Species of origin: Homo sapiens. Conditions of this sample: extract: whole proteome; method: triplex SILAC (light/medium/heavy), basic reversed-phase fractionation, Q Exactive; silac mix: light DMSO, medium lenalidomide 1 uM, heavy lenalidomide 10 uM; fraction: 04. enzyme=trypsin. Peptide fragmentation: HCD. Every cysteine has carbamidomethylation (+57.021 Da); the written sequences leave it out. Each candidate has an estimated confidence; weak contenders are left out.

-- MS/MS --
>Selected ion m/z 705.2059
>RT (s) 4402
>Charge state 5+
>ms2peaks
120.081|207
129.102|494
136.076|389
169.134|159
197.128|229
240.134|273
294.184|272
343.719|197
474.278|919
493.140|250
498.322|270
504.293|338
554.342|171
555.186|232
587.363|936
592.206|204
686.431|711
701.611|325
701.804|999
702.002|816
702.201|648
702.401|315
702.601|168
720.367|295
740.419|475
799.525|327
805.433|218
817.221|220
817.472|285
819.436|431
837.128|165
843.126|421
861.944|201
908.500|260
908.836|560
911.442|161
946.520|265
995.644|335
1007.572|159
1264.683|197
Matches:
- EKIEASRNELHNLLDKPQLQGIPVLVLGNKR	60%
Explained peaks:
p-NH3^5	701.80
y5	587.36
y4	474.28
p-NH3^5 M+1	702.00
y6	686.43
p-NH3^5 M+2	702.20
b24+++ M+1	908.84
b22+++	843.13
y9	995.64
p-NH3^5 M+3	702.40
b2-H2O	240.13
y5++	294.18
y9++	498.32
b24+++	908.50
int. PV	197.13
b21+++	805.43
y6++	343.72
int. PV-CO	169.13